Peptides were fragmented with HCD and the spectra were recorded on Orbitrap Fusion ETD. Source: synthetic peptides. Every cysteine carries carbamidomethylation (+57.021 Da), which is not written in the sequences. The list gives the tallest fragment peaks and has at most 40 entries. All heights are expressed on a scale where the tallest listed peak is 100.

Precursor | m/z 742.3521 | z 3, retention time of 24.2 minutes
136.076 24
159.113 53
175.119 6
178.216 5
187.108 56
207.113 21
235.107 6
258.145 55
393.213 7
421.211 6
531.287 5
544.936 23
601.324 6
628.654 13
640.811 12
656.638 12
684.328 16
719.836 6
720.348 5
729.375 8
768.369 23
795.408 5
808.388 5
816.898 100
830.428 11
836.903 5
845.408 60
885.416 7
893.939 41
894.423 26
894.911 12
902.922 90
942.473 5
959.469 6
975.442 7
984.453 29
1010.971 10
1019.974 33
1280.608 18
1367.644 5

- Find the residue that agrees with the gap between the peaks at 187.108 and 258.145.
  A residue mass of 71.037, that of alanine (A), matches the observed gap of 71.037.

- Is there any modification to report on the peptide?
  Yes, the peptide carries deamidation on N5.

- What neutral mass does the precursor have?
  Result 2224.034 Da; calc: (m/z − 1.00728) × 3.

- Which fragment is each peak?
  imm(Y) = 136.076 | a2 = 159.113 | y1 = 175.119 | b2 = 187.108 | int AY-CO = 207.113 | int AY = 235.107 | b3 = 258.145 | a4 = 393.213 | b4 = 421.211 | y5 = 601.324 | y12 2+ = 640.811 | y19 3+ = 656.638 | y13 2+ = 684.328 | y14 2+ = 719.836 | y14 2+ isotope = 720.348 | y7 = 729.375 | y15 2+ = 768.369 | y16-NH3 2+ = 808.388 | y16 2+ = 816.898 | y8 = 830.428 | y17-NH3 2+ = 836.903 | y17 2+ = 845.408 | y18 2+ = 902.922 | y9 = 959.469 | y19-H2O 2+ = 975.442 | y19 2+ = 984.453 | y20-H2O 2+ = 1010.971 | y20 2+ = 1019.974 | y12 = 1280.608 | y13 = 1367.644

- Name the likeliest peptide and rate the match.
  SVAYN[+0.9840]GPPASPSHETGAFAHAR 0.99